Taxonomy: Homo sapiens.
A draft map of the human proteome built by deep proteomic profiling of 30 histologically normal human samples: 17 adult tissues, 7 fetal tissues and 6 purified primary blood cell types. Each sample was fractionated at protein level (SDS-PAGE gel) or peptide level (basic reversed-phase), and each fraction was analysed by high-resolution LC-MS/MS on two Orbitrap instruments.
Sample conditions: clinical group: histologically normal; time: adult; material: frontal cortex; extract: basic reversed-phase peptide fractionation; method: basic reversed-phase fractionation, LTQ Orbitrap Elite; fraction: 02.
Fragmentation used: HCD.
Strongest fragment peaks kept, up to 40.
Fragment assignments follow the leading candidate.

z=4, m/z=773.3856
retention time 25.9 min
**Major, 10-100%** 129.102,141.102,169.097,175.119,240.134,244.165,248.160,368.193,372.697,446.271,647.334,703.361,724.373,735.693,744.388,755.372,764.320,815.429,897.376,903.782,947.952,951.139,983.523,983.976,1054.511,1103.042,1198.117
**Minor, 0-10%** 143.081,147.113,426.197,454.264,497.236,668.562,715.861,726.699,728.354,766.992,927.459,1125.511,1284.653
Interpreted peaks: 147.113 = y1 +K | 248.160 = y2 +T | 647.334 = y6 | 744.388 = y7 +P | 372.697 = y7++ | 815.429 = y8 +A | 983.523 = y10 +PA | 1284.653 = y13 +TEA | 903.782 = y26+++ | 927.459 = y27+++ +A | 951.139 = y28+++ +A | 143.081 = b2 +AA | 240.134 = b3 +P | 1054.511 = b21++ | 1103.042 = b22++ +P | 735.693 = b22+++ | 129.102 = y1-H2O | 368.193 = int PAAQ | 426.197 = int PAAGE | 497.236 = int PAAQE
Top candidate: AAPAAGEEPSKEEGEPKKTEAPAAPAAQETK
Posterior probability: 0.90
Modifications: none | Molecular formula: C131H212N36O50 | Precursor mass error: -0.6 ppm | Bond coverage: 12 of 30 | Species: Homo sapiens | Observed mass: 3089.513 Da | Residues the ladder does not order: G6-K18, T19-A21, A26-E29